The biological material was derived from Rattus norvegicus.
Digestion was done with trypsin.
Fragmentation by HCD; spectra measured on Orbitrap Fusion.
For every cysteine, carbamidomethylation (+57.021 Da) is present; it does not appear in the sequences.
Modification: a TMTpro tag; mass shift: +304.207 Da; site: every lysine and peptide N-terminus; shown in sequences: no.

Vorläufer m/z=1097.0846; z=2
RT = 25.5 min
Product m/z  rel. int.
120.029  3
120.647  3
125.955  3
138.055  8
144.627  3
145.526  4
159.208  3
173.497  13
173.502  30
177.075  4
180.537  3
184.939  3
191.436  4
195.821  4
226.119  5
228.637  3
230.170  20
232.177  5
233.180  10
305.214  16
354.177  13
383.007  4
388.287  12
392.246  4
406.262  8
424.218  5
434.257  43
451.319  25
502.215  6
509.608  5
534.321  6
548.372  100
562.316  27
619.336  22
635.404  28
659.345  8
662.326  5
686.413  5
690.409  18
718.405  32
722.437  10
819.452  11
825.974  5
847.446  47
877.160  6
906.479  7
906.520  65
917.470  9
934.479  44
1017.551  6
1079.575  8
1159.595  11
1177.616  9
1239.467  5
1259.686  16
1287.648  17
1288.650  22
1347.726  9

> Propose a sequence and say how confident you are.
EQGVESPGAQPSSSPK
Confidence: confident, 99%

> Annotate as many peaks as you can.
226.119 -> internal QP | 305.214 -> whole tag | 354.177 -> internal PGAQ | 406.262 -> a1 | 434.257 -> b1 | 451.319 -> y1 | 534.321 -> a2 | 548.372 -> y2 | 562.316 -> b2 | 619.336 -> b3 | 635.404 -> y3 | 690.409 -> a4 | 718.405 -> b4 | 722.437 -> y4 | 819.452 -> a5 | 847.446 -> b5 | 906.479 -> a6 | 906.520 -> y6 | 934.479 -> b6 | 1017.551 -> y7-NH3 | 1159.595 -> b9 | 1259.686 -> y10 | 1287.648 -> b10 | 1288.650 -> b10 isotope